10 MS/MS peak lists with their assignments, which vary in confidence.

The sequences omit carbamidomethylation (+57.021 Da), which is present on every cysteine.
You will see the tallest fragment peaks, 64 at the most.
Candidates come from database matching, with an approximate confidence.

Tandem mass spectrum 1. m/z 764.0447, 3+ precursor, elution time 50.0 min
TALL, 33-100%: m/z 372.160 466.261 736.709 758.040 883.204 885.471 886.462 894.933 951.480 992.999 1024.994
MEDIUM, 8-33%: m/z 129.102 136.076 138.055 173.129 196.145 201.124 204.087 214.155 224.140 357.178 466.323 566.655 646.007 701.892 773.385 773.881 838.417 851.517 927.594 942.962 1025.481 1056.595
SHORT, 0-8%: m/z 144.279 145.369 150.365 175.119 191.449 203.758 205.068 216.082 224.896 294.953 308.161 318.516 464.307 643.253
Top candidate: QLM(ox)LNEEQLEDMRQELVR [fairly high]
Protein match: A-kinase anchor protein 9 (AKAP9, Q99996)
Organism: Homo sapiens
Observed mass: 2289.112 Da
Peak annotations:
mz,ion
175.119,y1
466.261,y7++
773.385,y12++
894.933,y14++
951.480,y15++
1024.994,y16++
942.962,y15-NH3++
992.999,y16-CH4SO++
224.140,b2-H2O
372.160,b3-NH3
214.155,a2
758.040,precursor-H2O+++
357.178,internal LNE
773.881,y12++ iso1

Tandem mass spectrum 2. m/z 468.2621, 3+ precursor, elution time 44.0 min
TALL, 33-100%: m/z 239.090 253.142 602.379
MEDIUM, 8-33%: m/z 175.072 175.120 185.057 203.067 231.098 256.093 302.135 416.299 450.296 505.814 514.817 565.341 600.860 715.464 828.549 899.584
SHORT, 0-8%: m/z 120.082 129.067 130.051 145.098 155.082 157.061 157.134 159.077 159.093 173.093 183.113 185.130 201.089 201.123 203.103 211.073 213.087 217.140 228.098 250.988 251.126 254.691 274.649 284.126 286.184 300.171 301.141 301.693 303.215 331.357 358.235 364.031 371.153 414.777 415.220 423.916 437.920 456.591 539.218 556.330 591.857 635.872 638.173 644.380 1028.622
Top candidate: N(deam)SATEALLWLKR [high]
Observed mass: 1401.764 Da
Peak annotations:
mz,ion
175.120,y1
303.215,y2
416.299,y3
602.379,y4
301.693,y4++
715.464,y5
358.235,y5++
828.549,y6
414.777,y6++
899.584,y7
450.296,y7++
1028.622,y8
514.817,y8++
565.341,y9++
600.860,y10++
644.380,y11++
203.067,b2
505.814,y8-H2O++
591.857,y10-H2O++
185.057,b2-H2O
256.093,b3-H2O
175.072,a2
145.098,internal AT-CO
155.082,internal AT-H2O
157.134,internal AL-CO
159.077,internal SA
173.093,internal AT
185.130,internal AL
201.089,internal EA
203.103,internal TE-CO
213.087,internal TE-H2O
231.098,internal TE
284.126,internal ATE-H2O
300.171,internal LW
302.135,internal ATE
415.220,internal TEAL
159.093,imm(W)

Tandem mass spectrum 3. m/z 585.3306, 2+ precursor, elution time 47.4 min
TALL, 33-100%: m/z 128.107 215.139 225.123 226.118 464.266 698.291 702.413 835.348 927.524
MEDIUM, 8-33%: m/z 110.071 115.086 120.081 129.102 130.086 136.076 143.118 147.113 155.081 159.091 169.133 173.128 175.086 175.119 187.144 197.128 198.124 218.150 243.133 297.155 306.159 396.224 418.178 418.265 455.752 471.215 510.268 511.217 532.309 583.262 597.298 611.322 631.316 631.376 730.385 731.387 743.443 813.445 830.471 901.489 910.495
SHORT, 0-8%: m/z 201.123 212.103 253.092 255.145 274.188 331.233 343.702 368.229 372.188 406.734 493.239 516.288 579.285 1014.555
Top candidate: (ac)-LSPQAVNSIAK [high]
Protein match: Sorcin (SRI, P30626)
Organism: Homo sapiens
Observed mass: 1168.647 Da
Peak annotations:
mz,ion
147.113,y1
218.150,y2
331.233,y3
418.265,y4
532.309,y5
631.376,y6
702.413,y7
830.471,y8
927.524,y9
464.266,y9++
1014.555,y10
243.133,b2
129.102,y1-H2O
130.086,y1-NH3
201.123,y2-NH3
813.445,y8-NH3
406.734,y8-H2O++
910.495,y9-NH3
455.752,y9-NH3++
225.123,b2-H2O
128.107,a1
215.139,a2
198.124,internal PQ-CO
226.118,internal PQ
297.155,internal PQA
372.188,internal AVNS
396.224,internal PQAV
510.268,internal PQAVN
597.298,internal PQAVNS

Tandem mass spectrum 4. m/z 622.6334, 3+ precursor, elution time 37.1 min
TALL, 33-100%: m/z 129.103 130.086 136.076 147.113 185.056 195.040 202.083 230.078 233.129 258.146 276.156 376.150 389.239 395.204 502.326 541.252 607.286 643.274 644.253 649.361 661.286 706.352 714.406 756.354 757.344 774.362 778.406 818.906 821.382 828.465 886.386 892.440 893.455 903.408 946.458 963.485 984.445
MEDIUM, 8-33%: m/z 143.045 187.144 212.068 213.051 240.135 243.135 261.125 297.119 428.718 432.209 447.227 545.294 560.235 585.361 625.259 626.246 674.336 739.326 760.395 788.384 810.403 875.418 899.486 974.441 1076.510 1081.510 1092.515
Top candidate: DNSDKTLEANEM(ox)LLEK [high]
Protein match: Myomegalin (PDE4DIP, Q5VU43)
Organism: Homo sapiens
Observed mass: 1864.878 Da
Peak annotations:
mz,ion
147.113,y1
276.156,y2
389.239,y3
502.326,y4
649.361,y5
778.406,y6
892.440,y7
963.485,y8
1092.515,y9
818.906,y14++
230.078,b2
560.235,b5
661.286,b6
774.362,b7
903.408,b8
974.441,b9
739.326,b13++
129.103,y1-H2O
130.086,y1-NH3
258.146,y2-H2O
585.361,y5-CH4SO
714.406,y6-CH4SO
760.395,y6-H2O
875.418,y7-NH3
899.486,y8-CH4SO
946.458,y8-NH3
810.403,y14-NH3++
212.068,b2-H2O
213.051,b2-NH3
643.274,b6-H2O
644.253,b6-NH3
756.354,b7-H2O
757.344,b7-NH3
886.386,b8-NH3
202.083,a2
243.135,internal LE
432.209,internal SDKT

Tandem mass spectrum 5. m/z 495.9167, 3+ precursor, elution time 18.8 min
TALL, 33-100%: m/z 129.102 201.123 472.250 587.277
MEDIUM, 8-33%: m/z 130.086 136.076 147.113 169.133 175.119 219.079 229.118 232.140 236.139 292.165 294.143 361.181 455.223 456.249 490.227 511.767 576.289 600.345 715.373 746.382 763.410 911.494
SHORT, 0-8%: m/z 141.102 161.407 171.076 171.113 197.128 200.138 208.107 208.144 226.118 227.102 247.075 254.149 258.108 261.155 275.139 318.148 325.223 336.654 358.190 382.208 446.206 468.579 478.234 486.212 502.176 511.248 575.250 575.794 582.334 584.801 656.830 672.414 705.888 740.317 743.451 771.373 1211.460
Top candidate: (ac)-M(ox)KQEPVKPEEGR [high]
Protein match: Transforming protein RhoA (RHOA, P61586)
Organism: Homo sapiens
Observed mass: 1484.728 Da
Peak annotations:
mz,ion
175.119,y1
232.140,y2
361.181,y3
490.227,y4
587.277,y5
294.143,y5++
715.373,y6
358.190,y6++
911.494,y8
456.249,y8++
584.801,y10++
318.148,b2
446.206,b3
575.250,b4
336.654,b5++
771.373,b6
511.767,y9-H2O++
575.794,y10-H2O++
576.289,y10-NH3++
254.149,b2-CH4SO
382.208,b3-CH4SO
511.248,b4-CH4SO
325.223,internal PVK

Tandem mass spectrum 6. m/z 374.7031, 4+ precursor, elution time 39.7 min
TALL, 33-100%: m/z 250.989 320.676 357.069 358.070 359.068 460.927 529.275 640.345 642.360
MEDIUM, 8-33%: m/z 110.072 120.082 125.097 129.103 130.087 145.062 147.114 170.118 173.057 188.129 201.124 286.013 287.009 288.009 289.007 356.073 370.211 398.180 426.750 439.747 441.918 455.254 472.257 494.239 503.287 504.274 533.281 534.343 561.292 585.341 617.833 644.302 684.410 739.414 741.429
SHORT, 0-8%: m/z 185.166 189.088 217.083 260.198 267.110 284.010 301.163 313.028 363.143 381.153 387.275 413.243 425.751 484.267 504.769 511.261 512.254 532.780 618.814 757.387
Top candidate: N(deam)GSRLDIVHENLK [high]
Protein match: Cyclin-dependent kinase 17 (CDK17, Q00537)
Organism: Homo sapiens
Observed mass: 1494.783 Da
Peak annotations:
mz,ion
147.114,y1
260.198,y2
503.287,y4
640.345,y5
320.676,y5++
739.414,y6
370.211,y6++
426.750,y7++
484.267,y8++
441.918,y11+++
460.927,y12+++
173.057,b2
529.275,b5
644.302,b6
757.387,b7
129.103,y1-H2O
130.087,y1-NH3
398.180,b4-H2O
511.261,b5-H2O
512.254,b5-NH3
145.062,a2
301.163,internal GSR
363.143,internal HEN-H2O
381.153,internal HEN
472.257,internal SRLD
494.239,internal HENL
110.072,imm(H)

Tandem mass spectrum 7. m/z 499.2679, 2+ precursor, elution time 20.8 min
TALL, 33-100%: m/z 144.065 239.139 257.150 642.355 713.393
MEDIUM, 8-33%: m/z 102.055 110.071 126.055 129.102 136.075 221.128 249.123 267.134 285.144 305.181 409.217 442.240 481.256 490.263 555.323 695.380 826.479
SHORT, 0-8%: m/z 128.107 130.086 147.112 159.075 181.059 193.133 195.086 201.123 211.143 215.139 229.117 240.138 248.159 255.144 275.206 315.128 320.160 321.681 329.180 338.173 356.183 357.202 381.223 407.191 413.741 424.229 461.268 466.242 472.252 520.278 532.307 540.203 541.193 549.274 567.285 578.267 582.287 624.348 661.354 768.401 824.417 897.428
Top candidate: (ac)-ELASLHGTK [high]
Protein match: Carboxypeptidase B (CPB1, P15086)
Organism: Homo sapiens
Observed mass: 996.521 Da
Peak annotations:
mz,ion
147.112,y1
248.159,y2
305.181,y3
442.240,y4
555.323,y5
642.355,y6
321.681,y6++
713.393,y7
357.202,y7++
826.479,y8
413.741,y8++
285.144,b2
356.183,b3
129.102,y1-H2O
130.086,y1-NH3
424.229,y4-H2O
624.348,y6-H2O
695.380,y7-H2O
267.134,b2-H2O
338.173,b3-H2O
144.065,a1
257.150,a2
490.263,precursor-H2O++
159.075,internal AS
195.086,internal HG
201.123,internal SL
409.217,internal ASLH
102.055,imm(E)
110.071,imm(H)

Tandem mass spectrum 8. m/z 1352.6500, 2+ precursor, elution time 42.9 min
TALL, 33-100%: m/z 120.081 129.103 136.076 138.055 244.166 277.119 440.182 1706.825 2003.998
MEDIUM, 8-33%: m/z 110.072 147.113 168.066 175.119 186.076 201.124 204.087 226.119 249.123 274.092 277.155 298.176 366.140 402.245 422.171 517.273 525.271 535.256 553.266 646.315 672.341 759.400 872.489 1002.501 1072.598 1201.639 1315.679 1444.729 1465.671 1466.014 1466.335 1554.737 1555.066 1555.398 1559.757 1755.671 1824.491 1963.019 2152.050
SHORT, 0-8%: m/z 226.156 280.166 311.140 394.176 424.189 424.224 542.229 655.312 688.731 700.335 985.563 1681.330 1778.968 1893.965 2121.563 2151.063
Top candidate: EFYLFPTVFDENESLLLEDNIR via the M+1 peak [fairly high]
Protein match: Ceruloplasmin (CP, P00450)
Organism: Homo sapiens
Observed mass: 2703.285 Da (M+1 peak)
Peak annotations:
mz,ion
175.119,y1
402.245,y3
517.273,y4
646.315,y5
759.400,y6
872.489,y7
985.563,y8
1072.598,y9
1201.639,y10
1315.679,y11
1444.729,y12
1559.757,y13
1706.825,y14
2003.998,y17
1002.501,y17++
2151.063,y18
277.119,b2
440.182,b3
553.266,b4
700.335,b5
422.171,b3-H2O
535.256,b4-H2O
249.123,a2
525.271,a4
672.341,a5
201.124,internal TV
277.155,internal YL
280.166,internal PTV-H2O
298.176,internal PTV
311.140,internal FY
424.224,internal FYL
120.081,imm(F)
136.076,imm(Y)
2152.050,y18 iso1

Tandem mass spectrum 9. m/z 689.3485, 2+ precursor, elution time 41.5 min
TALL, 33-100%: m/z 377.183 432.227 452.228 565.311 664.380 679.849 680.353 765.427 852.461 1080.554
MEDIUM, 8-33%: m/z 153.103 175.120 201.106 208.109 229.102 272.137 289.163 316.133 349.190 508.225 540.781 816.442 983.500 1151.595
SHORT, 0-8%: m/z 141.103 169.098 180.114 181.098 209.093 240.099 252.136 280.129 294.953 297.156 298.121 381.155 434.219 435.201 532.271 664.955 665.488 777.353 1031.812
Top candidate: QPAPMSTVLYNR via the M+1 peak [low]; or Q(deam)PAPMSTVLYNR [very low]
Protein match: NudC domain-containing protein 1 (NUDCD1, Q96RS6)
Organism: Homo sapiens
Observed mass: 1376.682 Da (M+1 peak)
Peak annotations (first sequence):
mz,ion
175.120,y1
289.163,y2
452.228,y3
565.311,y4
664.380,y5
765.427,y6
852.461,y7
983.500,y8
1080.554,y9
540.781,y9++
1151.595,y10
297.156,b3
272.137,y2-NH3
434.219,y3-H2O
435.201,y3-NH3
532.271,y9-NH3++
208.109,b2-H2O
209.093,b2-NH3
280.129,b3-NH3
377.183,b4-NH3
508.225,b5-NH3
679.849,precursor-H2O++
141.103,internal PA-CO
169.098,internal PA
201.106,internal PM-CO
229.102,internal PM
298.121,internal PMS-H2O
316.133,internal PMS
680.353,precursor-H2O++ iso1

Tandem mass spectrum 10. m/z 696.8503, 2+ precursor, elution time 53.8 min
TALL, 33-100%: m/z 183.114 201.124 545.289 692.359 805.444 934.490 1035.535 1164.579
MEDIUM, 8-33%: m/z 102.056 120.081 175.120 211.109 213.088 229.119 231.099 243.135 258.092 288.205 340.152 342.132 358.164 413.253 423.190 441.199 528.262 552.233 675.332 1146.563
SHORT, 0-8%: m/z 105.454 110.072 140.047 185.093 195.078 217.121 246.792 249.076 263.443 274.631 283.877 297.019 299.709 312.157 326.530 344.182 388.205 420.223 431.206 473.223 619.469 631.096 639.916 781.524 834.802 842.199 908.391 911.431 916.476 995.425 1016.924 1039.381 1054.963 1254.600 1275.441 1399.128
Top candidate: Q(deam)VETELFPCLR [high]
Observed mass: 1391.686 Da
Peak annotations:
mz,ion
175.120,y1
288.205,y2
545.289,y4
692.359,y5
805.444,y6
934.490,y7
1035.535,y8
1164.579,y9
229.119,b2
358.164,b3
431.206,y3-NH3
528.262,y4-NH3
675.332,y5-NH3
916.476,y7-H2O
1146.563,y9-H2O
211.109,b2-H2O
340.152,b3-H2O
441.199,b4-H2O
102.056,a1
201.124,a2
213.088,internal ET-H2O
231.099,internal ET
243.135,internal EL
258.092,internal PC
344.182,internal TEL
473.223,internal ETEL
120.081,imm(F)

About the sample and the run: Organism of origin: Homo sapiens. Digestion: trypsin. Frag. method: HCD.